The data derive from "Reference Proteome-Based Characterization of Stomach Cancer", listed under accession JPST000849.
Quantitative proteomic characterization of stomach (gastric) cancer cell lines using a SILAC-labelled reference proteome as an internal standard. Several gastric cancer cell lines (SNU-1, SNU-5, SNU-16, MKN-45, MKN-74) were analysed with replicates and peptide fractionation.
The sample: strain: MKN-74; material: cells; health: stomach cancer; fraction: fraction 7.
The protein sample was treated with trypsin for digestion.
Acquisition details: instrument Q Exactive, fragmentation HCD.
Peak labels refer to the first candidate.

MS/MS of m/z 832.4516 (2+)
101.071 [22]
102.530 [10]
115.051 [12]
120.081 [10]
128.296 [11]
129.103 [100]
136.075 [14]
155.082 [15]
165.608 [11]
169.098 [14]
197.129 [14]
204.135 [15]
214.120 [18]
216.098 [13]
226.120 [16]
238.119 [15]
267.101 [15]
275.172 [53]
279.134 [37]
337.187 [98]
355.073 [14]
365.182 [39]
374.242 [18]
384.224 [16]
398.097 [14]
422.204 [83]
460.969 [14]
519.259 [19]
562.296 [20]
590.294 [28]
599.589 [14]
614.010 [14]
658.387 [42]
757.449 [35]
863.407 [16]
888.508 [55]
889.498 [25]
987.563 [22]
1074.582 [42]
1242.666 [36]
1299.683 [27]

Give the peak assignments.
y(2) = 204.135 | y(3) = 275.172 | y(4) = 374.242 | y(7) = 658.387 | y(8) = 757.449 | y(9) = 888.508 | y(10) = 987.563 | y(11) = 1074.582 | y(13) = 1242.666 | y(14) = 1299.683 | b(4) = 365.182 | b(5) = 422.204 | b(6) = 519.259 | b(7) = 590.294 | y(1)-H2O = 129.103 | a(3) = 238.119 | a(4) = 337.187 | a(7) = 562.296 | internal-PG = 155.082 | internal-PA = 169.098 | internal-GVG = 214.120 | internal-GPA = 226.120 | internal-VGNL = 384.224 | Imm-Q = 101.071

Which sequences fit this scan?
#1 [-17.0265]-QPGVGPASVMVGNLVAGK	good